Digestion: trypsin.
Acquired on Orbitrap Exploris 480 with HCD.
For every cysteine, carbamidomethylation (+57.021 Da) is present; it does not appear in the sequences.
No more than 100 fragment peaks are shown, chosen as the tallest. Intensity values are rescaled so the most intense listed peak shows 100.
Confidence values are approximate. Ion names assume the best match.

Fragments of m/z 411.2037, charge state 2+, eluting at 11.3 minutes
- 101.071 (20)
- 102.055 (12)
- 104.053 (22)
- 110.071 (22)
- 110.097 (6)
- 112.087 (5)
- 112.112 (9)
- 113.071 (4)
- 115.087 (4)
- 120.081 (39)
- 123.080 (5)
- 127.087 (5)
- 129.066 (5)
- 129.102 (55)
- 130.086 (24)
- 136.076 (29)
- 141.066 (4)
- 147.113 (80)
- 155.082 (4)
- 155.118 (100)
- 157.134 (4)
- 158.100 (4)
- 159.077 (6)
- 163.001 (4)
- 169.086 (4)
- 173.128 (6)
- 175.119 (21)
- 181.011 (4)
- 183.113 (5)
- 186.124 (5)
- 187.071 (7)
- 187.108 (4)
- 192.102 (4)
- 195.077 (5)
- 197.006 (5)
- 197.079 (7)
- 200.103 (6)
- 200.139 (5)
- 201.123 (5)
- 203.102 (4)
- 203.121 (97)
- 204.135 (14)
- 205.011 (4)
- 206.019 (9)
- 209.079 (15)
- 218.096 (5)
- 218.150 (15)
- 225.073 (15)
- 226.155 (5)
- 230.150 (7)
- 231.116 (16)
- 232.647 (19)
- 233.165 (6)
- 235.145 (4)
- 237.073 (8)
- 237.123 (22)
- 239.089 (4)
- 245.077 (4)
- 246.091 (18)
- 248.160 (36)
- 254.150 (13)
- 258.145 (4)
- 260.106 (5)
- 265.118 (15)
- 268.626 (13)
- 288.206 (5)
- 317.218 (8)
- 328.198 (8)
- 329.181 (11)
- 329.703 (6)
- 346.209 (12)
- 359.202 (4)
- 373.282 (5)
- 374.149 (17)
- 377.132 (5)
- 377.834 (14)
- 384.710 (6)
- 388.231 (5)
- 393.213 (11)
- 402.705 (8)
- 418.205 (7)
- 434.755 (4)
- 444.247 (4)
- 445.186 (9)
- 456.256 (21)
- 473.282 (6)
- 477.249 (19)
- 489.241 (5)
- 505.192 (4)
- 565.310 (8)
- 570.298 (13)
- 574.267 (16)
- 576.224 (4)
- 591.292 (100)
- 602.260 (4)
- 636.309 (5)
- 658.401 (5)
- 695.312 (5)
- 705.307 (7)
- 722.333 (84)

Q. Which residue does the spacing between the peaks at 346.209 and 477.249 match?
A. gap=131.040; residue=methionine (M); residue mass=131.040

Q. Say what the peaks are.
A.
101.071: Q immonium
104.053: M immonium
129.102: y1-H2O+
130.086: y1-NH3+
147.113: y1+
200.139: y2-H2O+
201.123: y2-NH3+
203.121: a2+
218.150: y2+
231.116: b2+
328.198: y3-H2O+
329.181: y3-NH3+
346.209: y3+
374.149: int(NMQ)
377.132: int(MNM)
445.186: int(NMQA)
477.249: y4+
505.192: int(MNMQ)
574.267: y5-NH3+
591.292: y5+
705.307: y6-NH3+
722.333: y6+

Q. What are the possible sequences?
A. VMNMQAK
Posterior probability: 99%